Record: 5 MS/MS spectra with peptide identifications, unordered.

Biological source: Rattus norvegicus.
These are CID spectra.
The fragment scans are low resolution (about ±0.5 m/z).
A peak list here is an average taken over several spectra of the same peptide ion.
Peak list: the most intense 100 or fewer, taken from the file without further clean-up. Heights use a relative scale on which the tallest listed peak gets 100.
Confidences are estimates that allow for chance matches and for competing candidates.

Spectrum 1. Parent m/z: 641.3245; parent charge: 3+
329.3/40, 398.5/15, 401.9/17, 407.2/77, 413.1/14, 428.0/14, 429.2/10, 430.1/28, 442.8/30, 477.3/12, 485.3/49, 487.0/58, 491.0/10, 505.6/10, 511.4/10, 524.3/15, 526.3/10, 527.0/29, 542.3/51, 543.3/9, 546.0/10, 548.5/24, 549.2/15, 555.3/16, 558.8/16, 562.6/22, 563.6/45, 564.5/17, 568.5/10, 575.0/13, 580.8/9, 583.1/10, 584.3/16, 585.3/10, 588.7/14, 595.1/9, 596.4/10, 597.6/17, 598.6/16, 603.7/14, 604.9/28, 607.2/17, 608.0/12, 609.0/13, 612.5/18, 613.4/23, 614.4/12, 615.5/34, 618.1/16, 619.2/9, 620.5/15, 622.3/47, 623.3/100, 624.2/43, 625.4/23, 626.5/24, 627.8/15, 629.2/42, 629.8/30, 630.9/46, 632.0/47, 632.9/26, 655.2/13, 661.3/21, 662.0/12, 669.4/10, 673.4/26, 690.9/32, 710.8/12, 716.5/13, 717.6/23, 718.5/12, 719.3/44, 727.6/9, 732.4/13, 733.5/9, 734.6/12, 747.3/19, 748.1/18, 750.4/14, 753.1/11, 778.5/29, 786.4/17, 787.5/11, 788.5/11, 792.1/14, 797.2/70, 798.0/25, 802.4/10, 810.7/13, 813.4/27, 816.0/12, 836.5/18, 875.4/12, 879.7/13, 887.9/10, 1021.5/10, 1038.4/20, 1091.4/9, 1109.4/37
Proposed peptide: SGLNIYNLYAPCAGGVPGR
Posterior probability: 99%
Calculated monoisotopic mass: 1920.9516 Da
Fragment annotation: [(407.2, "y9++"), (797.2, "b16++"), (542.3, "y6+"), (485.3, "y5+ or b5+"), (719.3, "y14++ or b14++"), (329.3, "y3+"), (690.9, "b13++"), (442.8, "y10++"), (813.4, "y9+"), (613.4, "y7+"), (555.3, "b10++"), (524.3, "y11++ or y6-H2O+"), (614.4, "y7+ iso1"), (875.4, "b8+"), (543.3, "y6+ iso1"), (580.8, "y12++")]

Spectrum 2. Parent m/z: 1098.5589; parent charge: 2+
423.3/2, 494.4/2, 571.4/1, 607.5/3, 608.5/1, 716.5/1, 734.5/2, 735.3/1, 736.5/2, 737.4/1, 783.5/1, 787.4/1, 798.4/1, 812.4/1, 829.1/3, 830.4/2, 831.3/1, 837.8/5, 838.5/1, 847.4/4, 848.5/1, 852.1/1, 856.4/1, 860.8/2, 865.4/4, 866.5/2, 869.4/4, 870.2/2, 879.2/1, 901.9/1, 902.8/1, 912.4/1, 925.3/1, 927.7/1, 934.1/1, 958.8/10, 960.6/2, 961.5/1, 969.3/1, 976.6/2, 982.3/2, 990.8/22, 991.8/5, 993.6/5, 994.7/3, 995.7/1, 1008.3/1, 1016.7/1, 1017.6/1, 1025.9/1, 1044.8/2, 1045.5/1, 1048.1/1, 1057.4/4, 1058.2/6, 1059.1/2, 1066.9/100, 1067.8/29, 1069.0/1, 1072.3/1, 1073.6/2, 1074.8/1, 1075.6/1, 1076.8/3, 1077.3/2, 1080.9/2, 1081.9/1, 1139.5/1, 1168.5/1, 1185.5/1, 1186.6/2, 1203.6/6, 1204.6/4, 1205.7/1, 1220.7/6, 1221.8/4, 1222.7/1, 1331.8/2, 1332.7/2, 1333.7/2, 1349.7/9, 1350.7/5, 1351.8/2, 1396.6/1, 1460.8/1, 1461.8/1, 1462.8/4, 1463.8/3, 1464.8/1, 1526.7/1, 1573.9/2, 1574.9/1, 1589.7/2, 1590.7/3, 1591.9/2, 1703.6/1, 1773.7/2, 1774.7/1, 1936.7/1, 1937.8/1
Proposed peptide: TDLEM[Oxidation]QIENLKEELAYLK
Posterior probability: 99%
Calculated monoisotopic mass: 2195.1032 Da
Fragment annotation: [(990.8, "y16++"), (1349.7, "y11+"), (1220.7, "y10+"), (1203.6, "b10+"), (1350.7, "y11+ iso1"), (993.6, "y8+"), (869.4, "y14++"), (847.4, "b7+"), (1462.8, "y12+"), (865.4, "y7+"), (1221.8, "y10+ iso1"), (1204.6, "b10+ iso1"), (994.7, "y8+ iso1"), (1463.8, "y12+ iso1"), (607.5, "y5+"), (1332.7, "y11-NH3+"), (736.5, "y6+"), (494.4, "y4+"), (423.3, "y3+"), (866.5, "y7+ iso1"), (1333.7, "y11-NH3+ iso1"), (737.4, "y6+ iso1"), (608.5, "y5+ iso1")]

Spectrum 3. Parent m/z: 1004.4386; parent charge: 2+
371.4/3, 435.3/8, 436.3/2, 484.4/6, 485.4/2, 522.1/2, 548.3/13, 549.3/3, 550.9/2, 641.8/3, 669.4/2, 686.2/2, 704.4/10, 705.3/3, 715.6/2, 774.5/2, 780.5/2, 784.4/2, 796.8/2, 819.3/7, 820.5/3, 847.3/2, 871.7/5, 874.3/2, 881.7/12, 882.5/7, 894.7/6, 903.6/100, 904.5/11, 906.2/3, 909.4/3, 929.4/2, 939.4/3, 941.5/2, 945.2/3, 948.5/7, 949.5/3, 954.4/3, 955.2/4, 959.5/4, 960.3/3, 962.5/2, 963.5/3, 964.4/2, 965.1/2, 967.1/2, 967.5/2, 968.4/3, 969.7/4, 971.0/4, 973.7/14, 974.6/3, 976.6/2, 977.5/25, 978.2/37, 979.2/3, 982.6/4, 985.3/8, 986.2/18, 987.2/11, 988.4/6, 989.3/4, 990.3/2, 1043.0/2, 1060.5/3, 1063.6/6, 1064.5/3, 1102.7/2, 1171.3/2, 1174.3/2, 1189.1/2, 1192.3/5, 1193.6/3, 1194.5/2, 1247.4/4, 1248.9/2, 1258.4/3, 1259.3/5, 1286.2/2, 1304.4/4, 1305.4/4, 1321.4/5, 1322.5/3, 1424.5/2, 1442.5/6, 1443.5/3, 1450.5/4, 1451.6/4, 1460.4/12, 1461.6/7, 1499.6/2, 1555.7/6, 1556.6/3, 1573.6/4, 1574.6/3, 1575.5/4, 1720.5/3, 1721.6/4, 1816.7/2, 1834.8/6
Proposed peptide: TTPEEEEEDEDGVIM[Oxidation]IR
Posterior probability: 99%
Calculated monoisotopic mass: 2006.8626 Da
Fragment annotation: [(903.6, "y15++"), (548.3, "y4+"), (1460.4, "b13+"), (704.4, "y6+"), (435.3, "y3+"), (948.5, "y8+"), (819.3, "y7+"), (1461.6, "b13+ iso1"), (1063.6, "y9+"), (1442.5, "b13-H2O+"), (1555.7, "b14-H2O+"), (1304.4, "b11+"), (1451.6, "y12+ iso1"), (1305.4, "b11+ iso1"), (1573.6, "b14+"), (1450.5, "y12+"), (1060.5, "b9+"), (949.5, "y8+ iso1"), (549.3, "y4+ iso1"), (1556.6, "b14-H2O+ iso1"), (1443.5, "b13-H2O+ iso1"), (705.3, "y6+ iso1"), (1064.5, "y9+ iso1"), (1574.6, "b14+ iso1"), (669.4, "b6-H2O+"), (436.3, "y3+ iso1"), (1171.3, "b10-H2O+")]

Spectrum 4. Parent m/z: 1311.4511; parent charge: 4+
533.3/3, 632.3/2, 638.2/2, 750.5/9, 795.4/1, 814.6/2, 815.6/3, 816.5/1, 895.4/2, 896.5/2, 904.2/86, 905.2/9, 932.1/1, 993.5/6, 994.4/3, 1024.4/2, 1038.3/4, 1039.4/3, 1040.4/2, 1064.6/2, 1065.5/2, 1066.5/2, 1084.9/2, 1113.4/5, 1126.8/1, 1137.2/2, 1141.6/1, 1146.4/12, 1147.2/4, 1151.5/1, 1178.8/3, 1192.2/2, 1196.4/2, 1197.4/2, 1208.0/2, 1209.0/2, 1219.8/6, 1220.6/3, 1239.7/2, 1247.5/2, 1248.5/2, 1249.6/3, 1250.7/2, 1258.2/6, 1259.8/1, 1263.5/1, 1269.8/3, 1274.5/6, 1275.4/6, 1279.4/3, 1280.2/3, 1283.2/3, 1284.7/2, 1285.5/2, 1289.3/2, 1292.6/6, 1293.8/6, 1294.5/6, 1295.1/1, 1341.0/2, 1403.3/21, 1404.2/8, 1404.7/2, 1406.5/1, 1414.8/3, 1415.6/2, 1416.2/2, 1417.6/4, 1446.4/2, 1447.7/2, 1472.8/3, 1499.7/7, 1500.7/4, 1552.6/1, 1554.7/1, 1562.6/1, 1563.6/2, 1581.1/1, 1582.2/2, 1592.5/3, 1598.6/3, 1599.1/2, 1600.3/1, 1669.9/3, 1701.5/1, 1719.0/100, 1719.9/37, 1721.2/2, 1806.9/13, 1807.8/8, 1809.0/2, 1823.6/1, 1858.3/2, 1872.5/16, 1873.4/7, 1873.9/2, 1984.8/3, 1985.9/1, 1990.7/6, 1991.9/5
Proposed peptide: Q[Gln->pyro-Glu]EDIAAFADYRPTEVTSLKPQAPPPVPPPVAAVPPIPQPLAPTPSAAPAGPK
Posterior probability: 90%
Calculated monoisotopic mass: 5241.7754 Da
Fragment annotation: [(1719.0, "b33++"), (904.2, "y19++"), (1403.3, "b26++"), (1872.5, "b36++"), (1806.9, "y19+"), (1146.4, "b33+++"), (750.5, "y16++"), (1807.8, "y19+ iso1"), (1499.7, "y16+"), (1219.8, "y26++"), (1274.5, "y14+"), (993.5, "y11+"), (1500.7, "y16+ iso1"), (1414.8, "y30++"), (994.4, "y11+ iso1")]

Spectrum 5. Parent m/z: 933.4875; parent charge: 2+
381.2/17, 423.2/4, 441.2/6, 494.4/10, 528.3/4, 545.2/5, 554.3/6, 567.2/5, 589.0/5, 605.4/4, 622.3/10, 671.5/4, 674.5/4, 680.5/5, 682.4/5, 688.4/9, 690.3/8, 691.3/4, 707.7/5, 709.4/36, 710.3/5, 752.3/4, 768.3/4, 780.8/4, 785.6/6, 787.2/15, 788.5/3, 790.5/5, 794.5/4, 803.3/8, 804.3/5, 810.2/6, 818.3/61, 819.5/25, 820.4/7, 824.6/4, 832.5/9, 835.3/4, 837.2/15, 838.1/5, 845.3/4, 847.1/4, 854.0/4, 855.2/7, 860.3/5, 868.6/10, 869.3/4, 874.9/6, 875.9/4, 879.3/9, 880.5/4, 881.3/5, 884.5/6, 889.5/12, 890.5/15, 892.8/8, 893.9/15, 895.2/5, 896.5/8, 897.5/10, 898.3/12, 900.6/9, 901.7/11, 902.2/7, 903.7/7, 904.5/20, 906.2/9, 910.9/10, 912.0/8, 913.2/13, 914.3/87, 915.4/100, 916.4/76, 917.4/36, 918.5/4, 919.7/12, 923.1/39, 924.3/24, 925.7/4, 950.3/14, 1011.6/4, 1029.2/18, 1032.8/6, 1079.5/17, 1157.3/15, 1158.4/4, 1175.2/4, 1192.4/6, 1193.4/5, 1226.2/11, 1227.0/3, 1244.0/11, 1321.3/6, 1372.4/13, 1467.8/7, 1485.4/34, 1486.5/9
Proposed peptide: VFQGLEIELQSQLSM[Oxidation]K
Posterior probability: 99%
Calculated monoisotopic mass: 1864.9605 Da
Fragment annotation: [(709.4, "y6+"), (1485.4, "b13+"), (1029.2, "b9+"), (381.2, "y3+"), (1079.5, "y9+"), (837.2, "y7+"), (1157.3, "b10+"), (787.2, "b7+"), (950.3, "y8+"), (1372.4, "b12+"), (898.3, "b8-H2O+"), (622.3, "y5+"), (1486.5, "b13+ iso1"), (1192.4, "y10+"), (545.2, "b5+"), (710.3, "y6+ iso1"), (1193.4, "y10+ iso1"), (838.1, "y7+ iso1"), (1158.4, "b10+ iso1")]